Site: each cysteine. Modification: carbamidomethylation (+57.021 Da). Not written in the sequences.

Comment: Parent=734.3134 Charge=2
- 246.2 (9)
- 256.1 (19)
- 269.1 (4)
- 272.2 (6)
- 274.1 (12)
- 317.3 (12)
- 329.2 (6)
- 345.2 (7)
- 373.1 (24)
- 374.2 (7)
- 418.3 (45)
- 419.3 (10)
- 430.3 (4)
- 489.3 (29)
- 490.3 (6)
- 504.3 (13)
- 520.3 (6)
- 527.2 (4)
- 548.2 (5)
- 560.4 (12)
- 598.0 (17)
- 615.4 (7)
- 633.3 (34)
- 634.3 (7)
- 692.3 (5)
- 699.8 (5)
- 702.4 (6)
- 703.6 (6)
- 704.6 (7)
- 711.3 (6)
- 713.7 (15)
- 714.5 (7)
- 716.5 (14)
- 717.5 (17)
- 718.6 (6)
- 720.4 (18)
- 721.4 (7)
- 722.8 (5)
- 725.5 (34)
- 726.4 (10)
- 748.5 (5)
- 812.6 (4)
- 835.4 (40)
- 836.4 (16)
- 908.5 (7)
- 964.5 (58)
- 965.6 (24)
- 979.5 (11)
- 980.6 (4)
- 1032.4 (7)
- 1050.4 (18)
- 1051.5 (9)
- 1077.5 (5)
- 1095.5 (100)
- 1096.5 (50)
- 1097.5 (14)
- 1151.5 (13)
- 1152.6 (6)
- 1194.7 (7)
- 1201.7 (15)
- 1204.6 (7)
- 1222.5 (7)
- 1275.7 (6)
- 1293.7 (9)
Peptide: DSAVMEDCAATAAR
Estimated probability: 99%
Mods: only the fixed ones
Mass error: -0.5 ppm
Matched intensity: 81%
Protein: RanBP2-type domain-containing protein (Tb10.70.1120, Q38B22)
Location: 413-426
Species: Trypanosoma brucei
Precursor neutral mass: 1466.612 Da
Peak assignments: 246.2 = y2, 256.1 = b3-H2O, 274.1 = b3, 317.3 = y3, 345.2 = a4, 373.1 = b4, 374.2 = b4 isotope, 418.3 = y4, 419.3 = y4 isotope, 489.3 = y5, 490.3 = y5 isotope, 504.3 = b5, 548.2 = y10^2+, 560.4 = y6, 598.0 = y11^2+, 615.4 = b6-H2O, 633.3 = b6, 634.3 = b6 isotope, 702.4 = y7-H2O, 720.4 = y7, 721.4 = y7 isotope, 725.5 = prec-H2O^2+, 835.4 = y8, 836.4 = y8 isotope, 908.5 = b8, 964.5 = y9, 965.6 = y9 isotope, 979.5 = b9, 980.6 = b9 isotope, 1032.4 = b10-H2O, 1050.4 = b10, 1051.5 = b10 isotope, 1077.5 = y10-H2O, 1095.5 = y10, 1096.5 = y10 isotope, 1151.5 = b11, 1152.6 = b11 isotope, 1194.7 = y11, 1204.6 = b12-H2O, 1222.5 = b12, 1275.7 = b13-H2O, 1293.7 = b13

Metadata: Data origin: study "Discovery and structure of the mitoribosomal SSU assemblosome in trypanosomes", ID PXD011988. The biological source of the sample is Trypanosoma brucei brucei TREU927. Sample details: strain: TREU927; material: affinity-purified mitoribosomal small subunit assembly intermediate. The peptides result from digestion with trypsin. The peptides were measured on LTQ Orbitrap Elite. Low-resolution MS/MS; allow 0.5 m/z on fragment masses.